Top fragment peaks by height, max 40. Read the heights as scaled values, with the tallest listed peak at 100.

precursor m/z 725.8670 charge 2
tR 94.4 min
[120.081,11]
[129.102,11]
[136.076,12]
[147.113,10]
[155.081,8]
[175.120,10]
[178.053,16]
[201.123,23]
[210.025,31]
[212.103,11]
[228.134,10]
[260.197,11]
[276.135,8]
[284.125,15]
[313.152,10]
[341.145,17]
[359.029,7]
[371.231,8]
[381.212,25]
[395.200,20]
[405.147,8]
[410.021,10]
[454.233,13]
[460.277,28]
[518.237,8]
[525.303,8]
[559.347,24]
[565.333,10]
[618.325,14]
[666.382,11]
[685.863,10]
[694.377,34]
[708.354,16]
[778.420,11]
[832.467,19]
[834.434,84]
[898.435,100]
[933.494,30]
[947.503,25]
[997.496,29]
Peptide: GPGELVGEM[Oxidation]ALFSK
Confidence in the match: firm
PTMs: oxidation on M9; Calculated monoisotopic mass: 1449.7174 Da; Share of listed intensity explained: 47%; Bonds covered: 8 of 13; Protein: Uncharacterized protein (CHLRE_10g428650v5, A0A2K3D9N8); Residues: 640-653; Protein's organism: Chlamydomonas reinhardtii
Peak annotations: Imm-F at 120.081; y1-H2O+ at 129.102; y1+ at 147.113; b2+ at 155.081; b3+ at 212.103; internal PGE at 284.125; a4+ at 313.152; b4+ at 341.145; y3+ at 381.212; internal GEM[Oxidation]A at 405.147; b5+ at 454.233; y5+ at 565.333; y8-CH4SO+ at 834.434; y8+ at 898.435; y9+ at 997.496

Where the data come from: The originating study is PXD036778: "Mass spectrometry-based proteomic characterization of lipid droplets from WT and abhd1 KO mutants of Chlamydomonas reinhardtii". Source species: Chlamydomonas reinhardtii. Lipid droplets were isolated from nitrogen-starved Chlamydomonas reinhardtii wild type and two abhd1 insertional knockout mutants. Label-free proteomics compares the LD protein composition between the mutants and wild type, with three replicates each. The digest was prepared with trypsin. Spectra from Q Exactive HF.